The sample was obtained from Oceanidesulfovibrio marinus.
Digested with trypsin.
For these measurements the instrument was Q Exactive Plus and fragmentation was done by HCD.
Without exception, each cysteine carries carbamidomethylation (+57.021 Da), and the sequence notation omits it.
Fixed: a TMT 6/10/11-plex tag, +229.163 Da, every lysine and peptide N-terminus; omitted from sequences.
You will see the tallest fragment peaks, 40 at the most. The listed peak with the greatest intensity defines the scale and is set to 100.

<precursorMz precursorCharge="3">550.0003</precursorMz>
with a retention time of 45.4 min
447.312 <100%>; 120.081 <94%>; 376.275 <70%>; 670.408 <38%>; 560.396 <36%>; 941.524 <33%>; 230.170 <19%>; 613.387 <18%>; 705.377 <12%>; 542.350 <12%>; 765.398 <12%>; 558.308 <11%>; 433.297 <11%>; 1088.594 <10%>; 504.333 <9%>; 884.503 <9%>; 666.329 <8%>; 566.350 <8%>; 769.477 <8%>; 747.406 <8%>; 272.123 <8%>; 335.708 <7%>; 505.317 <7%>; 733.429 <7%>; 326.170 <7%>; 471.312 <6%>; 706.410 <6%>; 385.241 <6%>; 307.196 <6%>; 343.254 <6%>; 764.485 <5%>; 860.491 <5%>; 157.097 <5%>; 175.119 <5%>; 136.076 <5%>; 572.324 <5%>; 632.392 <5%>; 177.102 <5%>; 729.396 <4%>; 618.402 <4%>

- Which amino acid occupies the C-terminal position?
  K, that is, lysine.

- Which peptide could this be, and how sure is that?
  IQAAGVDGFLAK [99%]

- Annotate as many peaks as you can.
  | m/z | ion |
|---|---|
| 120.081 | F immonium |
| 157.097 | int. GV |
| 230.170 | intact tag |
| 272.123 | int. GVD |
| 343.254 | b1 |
| 376.275 | y1 |
| 447.312 | y2 |
| 471.312 | b2 |
| 542.350 | b3 |
| 560.396 | y3 |
| 613.387 | b4 |
| 670.408 | b5 |
| 764.485 | y5 |
| 769.477 | b6 |
| 884.503 | b7 |
| 941.524 | b8 |
| 1088.594 | b9 |

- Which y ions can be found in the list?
  y1, y2, y3 and y5.

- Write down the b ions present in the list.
  b1, b2, b3, b4, b5, b6, b7, b8 and b9.

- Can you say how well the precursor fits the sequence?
  From the calculated m/z, 549.9993, an error of +1.8 ppm follows.